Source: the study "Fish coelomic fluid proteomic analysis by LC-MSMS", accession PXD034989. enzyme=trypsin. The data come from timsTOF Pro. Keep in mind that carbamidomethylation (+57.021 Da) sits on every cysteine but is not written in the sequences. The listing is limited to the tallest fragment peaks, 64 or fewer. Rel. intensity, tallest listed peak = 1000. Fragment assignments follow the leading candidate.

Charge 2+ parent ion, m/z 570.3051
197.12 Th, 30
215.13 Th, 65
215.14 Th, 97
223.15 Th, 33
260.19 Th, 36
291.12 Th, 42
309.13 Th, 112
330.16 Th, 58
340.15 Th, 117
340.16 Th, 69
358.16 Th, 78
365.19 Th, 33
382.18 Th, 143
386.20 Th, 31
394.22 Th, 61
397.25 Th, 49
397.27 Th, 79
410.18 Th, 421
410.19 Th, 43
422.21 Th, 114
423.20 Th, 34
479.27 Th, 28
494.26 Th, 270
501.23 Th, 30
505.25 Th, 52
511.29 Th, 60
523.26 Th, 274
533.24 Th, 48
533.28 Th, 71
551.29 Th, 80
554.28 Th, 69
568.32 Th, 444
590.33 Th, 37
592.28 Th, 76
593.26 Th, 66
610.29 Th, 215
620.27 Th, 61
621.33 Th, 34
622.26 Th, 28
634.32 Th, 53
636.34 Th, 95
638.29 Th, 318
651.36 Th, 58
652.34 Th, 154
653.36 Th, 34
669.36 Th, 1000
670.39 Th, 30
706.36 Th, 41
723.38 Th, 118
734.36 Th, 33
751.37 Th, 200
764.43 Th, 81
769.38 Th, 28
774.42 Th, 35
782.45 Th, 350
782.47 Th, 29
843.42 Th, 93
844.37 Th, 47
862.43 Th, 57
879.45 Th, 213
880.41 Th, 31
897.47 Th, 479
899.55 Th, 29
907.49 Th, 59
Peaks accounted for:
mz,ion
215.14,a2
260.19,y2
309.13,GNH internal
330.16,a3
340.15,b3-H2O
358.16,b3
365.19,NHI internal
397.25,y3
410.18,TGNH internal
422.21,GNHI internal
494.26,y4-NH3
511.29,y4
551.29,y5-NH3
554.28,b5-H2O
568.32,y5
651.36,y6-H2O
652.34,y6-NH3
669.36,y6
764.43,y7-H2O
782.45,y7
879.45,y8-H2O
880.41,b8
897.47,y8
ID: ELDLTGNHIK, firm
Modifications: none | Molecular formula: C49H82N14O17 | Theoretical neutral mass: 1138.5982 Da | Precursor error: -2.3 ppm | Intensity explained: 60% | Bond coverage: 7 of 9 | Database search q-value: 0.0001 | Source protein: Insulin like growth factor binding protein acid labile subunit (igfals, A0A8C9WZS8) | Protein positions: 216-225 | Neutral mass: 1138.596 Da | Order taken from the database: E1-L2, I9-K10